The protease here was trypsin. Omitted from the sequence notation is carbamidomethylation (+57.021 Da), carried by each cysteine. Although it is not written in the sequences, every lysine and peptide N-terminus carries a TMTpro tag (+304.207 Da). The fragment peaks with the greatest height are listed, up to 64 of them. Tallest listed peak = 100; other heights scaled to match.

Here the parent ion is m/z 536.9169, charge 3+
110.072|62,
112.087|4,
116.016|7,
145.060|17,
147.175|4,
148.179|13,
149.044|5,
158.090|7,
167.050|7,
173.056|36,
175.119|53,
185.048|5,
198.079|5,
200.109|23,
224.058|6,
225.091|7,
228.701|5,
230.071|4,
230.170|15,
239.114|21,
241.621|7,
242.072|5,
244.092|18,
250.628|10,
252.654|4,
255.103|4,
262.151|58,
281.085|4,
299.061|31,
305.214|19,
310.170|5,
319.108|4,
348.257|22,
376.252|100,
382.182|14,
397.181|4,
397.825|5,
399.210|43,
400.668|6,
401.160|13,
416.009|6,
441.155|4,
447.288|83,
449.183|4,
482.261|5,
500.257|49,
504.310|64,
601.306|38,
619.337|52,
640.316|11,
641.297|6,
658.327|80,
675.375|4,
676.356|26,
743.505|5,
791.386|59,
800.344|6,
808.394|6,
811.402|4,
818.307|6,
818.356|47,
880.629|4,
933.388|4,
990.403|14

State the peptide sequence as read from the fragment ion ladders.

Precursor m/z 536.9169 at 3+ works out to 1607.729 Da neutral mass.

y series from the C-terminal end, starting value H2O + H+ (19.018):
y1 175.119: +156.101 = R
y2 262.151: +87.032 = S
y3 399.210: +137.059 = H
y4 500.257: +101.047 = T
y5 601.306: +101.049 = T
y6 658.327: +57.021 = G
y7 818.356: +160.029 = C(+57.02)
y8 933.388: +115.032 = D
y9 990.403: +57.015 = G
Difference between MH+ and the last y ion: 618.33 = a mass that would fit Q + W, after taking off the terminal +304.21

Start at 1.007 (a proton) and follow the b series from the N-terminus:
b1 376.252: +375.245 = A with the terminal +304.21
b2 447.288: +71.036 = A
b3 504.310: +57.022 = G
b4 619.337: +115.027 = D
b5 676.356: +57.019 = G
b6 791.386: +115.030 = D

Match = AAGDGDCGTTHSR, mass (calc.) = 1607.728 Da.

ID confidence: 99%
Peaks accounted for: 110.072 immonium H | 112.087 immonium R-NH3 | 145.060 internal-GD-CO | 173.056 internal-GD | 175.119 y1 | 200.109 y3(2+) | 239.114 internal-TH | 244.092 internal-AGD | 262.151 y2 | 305.214 whole tag | 319.108 internal-CGT | 348.257 a1 | 376.252 b1 | 382.182 y3-NH3 | 397.181 internal-GTTH | 399.210 y3 | 447.288 b2 | 500.257 y4 | 504.310 b3 | 601.306 y5 | 619.337 b4 | 640.316 y6-H2O | 641.297 y6-NH3 | 658.327 y6 | 676.356 b5 | 791.386 b6 | 800.344 y7-H2O | 818.356 y7 | 933.388 y8 | 990.403 y9